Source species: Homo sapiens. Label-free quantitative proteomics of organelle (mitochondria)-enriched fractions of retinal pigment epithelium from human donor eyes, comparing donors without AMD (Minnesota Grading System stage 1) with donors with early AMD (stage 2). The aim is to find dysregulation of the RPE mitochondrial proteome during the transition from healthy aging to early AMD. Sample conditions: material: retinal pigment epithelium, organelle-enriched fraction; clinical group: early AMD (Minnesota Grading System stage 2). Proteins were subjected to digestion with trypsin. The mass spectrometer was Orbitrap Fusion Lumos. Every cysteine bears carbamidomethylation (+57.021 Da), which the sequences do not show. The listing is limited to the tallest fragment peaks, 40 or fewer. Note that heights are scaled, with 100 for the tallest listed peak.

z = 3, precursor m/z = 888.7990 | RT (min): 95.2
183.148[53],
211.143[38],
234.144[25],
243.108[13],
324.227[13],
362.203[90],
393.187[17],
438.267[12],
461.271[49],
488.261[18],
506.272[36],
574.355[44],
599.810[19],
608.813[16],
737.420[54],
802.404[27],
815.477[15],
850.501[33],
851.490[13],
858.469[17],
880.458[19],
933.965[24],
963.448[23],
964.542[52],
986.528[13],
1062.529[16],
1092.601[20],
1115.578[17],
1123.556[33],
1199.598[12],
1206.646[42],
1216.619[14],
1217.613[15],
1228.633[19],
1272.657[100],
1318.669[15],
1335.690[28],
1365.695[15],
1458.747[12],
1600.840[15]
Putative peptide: PLLNKYEQETLENQNLYLVGASK
Confidence: high
Runners-up: -
Modified residues: none; Monoisotopic mass: 2663.3806 Da; Bonds covered: 17 of 22; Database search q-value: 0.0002; Taxon: Homo sapiens; Precursor neutral mass: 2663.375 Da; Stretches of unproven order: P1-L2, K5-E7, G20-A21, S22-K23
Assignments: 234.14 [y2 +SK]; 362.20 [y4 +GA]; 461.27 [y5 +V]; 574.36 [y6 +L]; 737.42 [y7 +Y]; 850.50 [y8 +L]; 964.54 [y9 +N]; 1092.60 [y10 +Q]; 1206.65 [y11 +N]; 1335.69 [y12 +E]; 211.14 [b2 +PL]; 324.23 [b3 +L]; 438.27 [b4 +N]; 858.47 [b7 +KYE]; 986.53 [b8 +Q]; 1115.58 [b9 +E]; 1216.62 [b10 +T]; 608.81 [b10++]; 1458.75 [b12 +LE]; 1318.67 [y12-NH3]; 1199.60 [b10-NH3]; 599.81 [b10-H2O++]; 183.15 [a2]; 243.11 [NQ internal]; 1217.61 [b10 M+1]